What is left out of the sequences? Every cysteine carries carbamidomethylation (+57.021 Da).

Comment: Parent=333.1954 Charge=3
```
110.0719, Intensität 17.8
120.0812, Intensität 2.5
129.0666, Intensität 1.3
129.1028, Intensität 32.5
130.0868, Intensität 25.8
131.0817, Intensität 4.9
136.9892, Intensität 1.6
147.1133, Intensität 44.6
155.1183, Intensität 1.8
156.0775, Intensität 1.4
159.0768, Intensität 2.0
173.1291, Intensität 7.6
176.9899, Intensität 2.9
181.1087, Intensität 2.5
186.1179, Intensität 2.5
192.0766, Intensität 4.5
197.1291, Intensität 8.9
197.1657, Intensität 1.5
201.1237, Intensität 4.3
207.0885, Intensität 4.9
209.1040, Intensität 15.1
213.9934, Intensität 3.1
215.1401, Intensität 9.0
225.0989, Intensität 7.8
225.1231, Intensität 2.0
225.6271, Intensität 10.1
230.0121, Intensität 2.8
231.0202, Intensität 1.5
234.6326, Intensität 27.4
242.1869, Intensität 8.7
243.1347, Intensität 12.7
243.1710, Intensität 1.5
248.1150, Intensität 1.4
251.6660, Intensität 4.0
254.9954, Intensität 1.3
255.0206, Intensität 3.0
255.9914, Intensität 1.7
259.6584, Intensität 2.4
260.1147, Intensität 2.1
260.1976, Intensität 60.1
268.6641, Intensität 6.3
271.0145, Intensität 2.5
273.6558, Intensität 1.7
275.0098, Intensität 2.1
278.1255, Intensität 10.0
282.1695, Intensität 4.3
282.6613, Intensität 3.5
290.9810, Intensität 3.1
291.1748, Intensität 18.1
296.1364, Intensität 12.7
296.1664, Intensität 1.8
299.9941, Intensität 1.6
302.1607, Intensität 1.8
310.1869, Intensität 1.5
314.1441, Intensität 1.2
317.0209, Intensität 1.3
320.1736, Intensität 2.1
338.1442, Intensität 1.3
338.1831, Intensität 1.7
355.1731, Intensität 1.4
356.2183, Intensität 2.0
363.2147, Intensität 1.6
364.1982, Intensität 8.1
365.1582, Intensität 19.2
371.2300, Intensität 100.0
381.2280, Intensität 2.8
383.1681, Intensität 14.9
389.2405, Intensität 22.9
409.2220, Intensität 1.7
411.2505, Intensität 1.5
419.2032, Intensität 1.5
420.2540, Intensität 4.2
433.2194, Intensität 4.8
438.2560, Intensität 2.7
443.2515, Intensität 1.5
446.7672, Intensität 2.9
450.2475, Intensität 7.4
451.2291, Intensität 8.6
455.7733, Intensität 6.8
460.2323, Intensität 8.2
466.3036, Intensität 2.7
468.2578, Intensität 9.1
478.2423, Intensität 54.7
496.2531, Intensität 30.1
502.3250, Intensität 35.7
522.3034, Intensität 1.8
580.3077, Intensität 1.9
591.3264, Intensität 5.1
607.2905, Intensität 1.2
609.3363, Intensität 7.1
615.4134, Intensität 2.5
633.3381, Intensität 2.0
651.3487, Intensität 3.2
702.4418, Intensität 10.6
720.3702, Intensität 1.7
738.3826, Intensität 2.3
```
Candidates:
  SAHSLLEIK, probability 0.99
Modifications: none
Chemical formula: C44H76N12O14
Mass error: +4.0 ppm
Matched intensity: 77%
Cleavages seen: 8 of 8
Protein match: Fibroblast growth factor 19 (FGF19, O95750)
Residues: 75-83
Taxon: Homo sapiens
Precursor neutral mass: 996.564 Da
Order not fixed by the main ion series: none
Annotation:
371.2300,y3-H2O
260.1976,y2
478.2423,b5-H2O
147.1133,y1
502.3250,y4
129.1028,y1-H2O
496.2531,b5
130.0868,y1-NH3
389.2405,y3
365.1582,b4-H2O
110.0719,imm H
209.1040,int AH
383.1681,b4
243.1347,int LE
296.1364,b3
702.4418,y6
278.1255,b3-H2O
468.2578,a5
215.1401,int LE-CO
242.1869,y2-H2O
225.0989,int HS
173.1291,int SL-CO
609.3363,b6
455.7733,y8 2+
591.3264,b6-H2O
131.0817,a2
207.0885,int HS-H2O
201.1237,int SL
420.2540,y7 2+
251.6660,y4 2+
446.7672,y8-H2O 2+
186.1179,y3-H2O 2+
615.4134,y5
181.1087,int AH-CO
738.3826,b7
320.1736,int HSL-H2O
159.0768,b2
356.2183,int LLE
225.1231,int LE-H2O
296.1664,b6-H2O 2+
409.2220,int AHSL
338.1831,int HSL
720.3702,b7-H2O
243.1710,y2-NH3
443.2515,int SLLE
411.2505,y7-H2O 2+
355.1731,a4

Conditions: Species sampled: Homo sapiens. Precursor fragmentation: HCD.